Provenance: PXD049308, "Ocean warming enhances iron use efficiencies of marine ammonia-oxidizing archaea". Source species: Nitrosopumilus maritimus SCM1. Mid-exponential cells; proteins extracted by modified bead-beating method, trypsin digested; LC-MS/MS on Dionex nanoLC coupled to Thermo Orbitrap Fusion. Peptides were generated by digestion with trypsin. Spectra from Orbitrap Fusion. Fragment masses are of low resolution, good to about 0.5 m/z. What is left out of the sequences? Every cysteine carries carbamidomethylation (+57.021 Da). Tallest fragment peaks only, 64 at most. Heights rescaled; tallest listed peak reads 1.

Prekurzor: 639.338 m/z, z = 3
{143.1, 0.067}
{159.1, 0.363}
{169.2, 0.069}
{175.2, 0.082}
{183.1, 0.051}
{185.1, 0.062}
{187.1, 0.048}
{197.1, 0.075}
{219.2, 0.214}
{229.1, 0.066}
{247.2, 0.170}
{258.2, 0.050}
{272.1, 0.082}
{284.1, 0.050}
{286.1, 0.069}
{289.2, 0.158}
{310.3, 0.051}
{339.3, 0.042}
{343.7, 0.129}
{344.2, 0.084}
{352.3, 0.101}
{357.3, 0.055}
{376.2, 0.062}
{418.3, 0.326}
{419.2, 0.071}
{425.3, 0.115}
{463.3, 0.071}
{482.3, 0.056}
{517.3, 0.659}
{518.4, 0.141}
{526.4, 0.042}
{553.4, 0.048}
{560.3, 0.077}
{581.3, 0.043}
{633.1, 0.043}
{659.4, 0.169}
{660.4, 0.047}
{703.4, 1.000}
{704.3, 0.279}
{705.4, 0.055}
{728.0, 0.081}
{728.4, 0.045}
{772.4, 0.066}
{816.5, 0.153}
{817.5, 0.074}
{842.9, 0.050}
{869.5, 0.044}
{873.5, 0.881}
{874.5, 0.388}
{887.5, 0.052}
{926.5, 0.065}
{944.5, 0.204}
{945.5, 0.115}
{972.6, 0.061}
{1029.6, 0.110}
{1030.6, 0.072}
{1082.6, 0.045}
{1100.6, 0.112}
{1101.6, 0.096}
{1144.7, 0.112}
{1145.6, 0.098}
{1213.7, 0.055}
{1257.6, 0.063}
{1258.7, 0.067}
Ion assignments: y1+ at 175.2 | y2+ at 289.2 | y3+ at 418.3 | y4+ at 517.3 | y5+ at 703.4 | y5++ at 352.3 | y6+ at 816.5 | y7+ at 873.5 | y8+ at 972.6 | y9+ at 1029.6 | y10+ at 1144.7 | y11+ at 1257.6 | b2+ at 247.2 | b3+ at 376.2 | b4+ at 463.3 | b5+ at 560.3 | b6+ at 659.4 | b7+ at 772.4 | b8+ at 887.5 | b9+ at 944.5 | b11+ at 1100.6 | b12+ at 1213.7 | y2-NH3+ at 272.1 | b2-H2O+ at 229.1 | b8-H2O+ at 869.5 | b9-H2O+ at 926.5 | b11-H2O+ at 1082.6 | a2+ at 219.2 | imm(W) at 159.1 | y3+ isotope at 419.2 | y4+ isotope at 518.4 | b6+ isotope at 660.4 | y5+ isotope at 704.3 | y6+ isotope at 817.5 | y7+ isotope at 874.5 | b9+ isotope at 945.5 | y9+ isotope at 1030.6 | b11+ isotope at 1101.6 | y10+ isotope at 1145.6
Hits:
  VFESPVLDGVGLWVENR (confidence 0.99)
Elemental formula: C88H134N22O26
Share of listed intensity explained: 82%
Protein match: Myo-inositol-1-phosphate synthase (Nmar_0649, A9A3B6)
Measured neutral mass: 1914.992 Da
Order not fixed by the main ion series: V1-F2